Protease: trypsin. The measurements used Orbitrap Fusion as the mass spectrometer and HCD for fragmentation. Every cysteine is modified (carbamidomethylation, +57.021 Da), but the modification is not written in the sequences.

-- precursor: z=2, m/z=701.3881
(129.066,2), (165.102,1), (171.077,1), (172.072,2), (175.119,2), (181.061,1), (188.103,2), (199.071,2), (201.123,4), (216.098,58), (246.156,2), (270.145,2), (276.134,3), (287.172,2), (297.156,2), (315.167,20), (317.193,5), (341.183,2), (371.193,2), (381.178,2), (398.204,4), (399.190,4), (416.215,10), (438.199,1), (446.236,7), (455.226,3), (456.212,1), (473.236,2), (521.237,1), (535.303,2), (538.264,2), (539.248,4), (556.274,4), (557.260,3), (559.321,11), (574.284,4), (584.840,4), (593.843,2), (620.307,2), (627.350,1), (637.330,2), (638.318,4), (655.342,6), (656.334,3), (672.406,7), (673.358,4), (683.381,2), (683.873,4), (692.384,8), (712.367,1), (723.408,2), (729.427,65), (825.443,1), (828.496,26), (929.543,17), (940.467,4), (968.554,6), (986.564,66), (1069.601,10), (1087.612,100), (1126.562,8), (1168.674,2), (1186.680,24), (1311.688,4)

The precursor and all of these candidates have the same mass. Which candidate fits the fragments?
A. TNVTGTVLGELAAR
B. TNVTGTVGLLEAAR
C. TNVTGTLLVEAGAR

Best fit: B
Matching the b and y ions to the spectrum gives 17 for A, 19 for B and 13 for C.

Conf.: confident
Interpreted peaks:
y(1): 175.12
y(2): 246.16
y(3): 317.19
y(4): 446.24
y(5): 559.32
y(6): 672.41
y(7): 729.43
y(8): 828.50
y(9): 929.54
y(10): 986.56
y(11): 1087.61
y(12): 1186.68
y(12)^2: 593.84
b(2): 216.10
b(3): 315.17
b(4): 416.22
b(5): 473.24
b(6): 574.28
b(7): 673.36
y(10)-H2O: 968.55
y(11)-H2O: 1069.60
y(11)-H2O^2: 535.30
y(12)-H2O: 1168.67
y(12)-H2O^2: 584.84
b(2)-NH3: 199.07
b(3)-H2O: 297.16
b(4)-H2O: 398.20
b(4)-NH3: 399.19
b(5)-H2O: 455.23
b(5)-NH3: 456.21
b(6)-H2O: 556.27
b(6)-NH3: 557.26
b(7)-H2O: 655.34
b(8)-H2O: 712.37
b(9)-H2O: 825.44
a(2): 188.10
a(3): 287.17
p-H2O^2: 692.38
internal VT: 201.12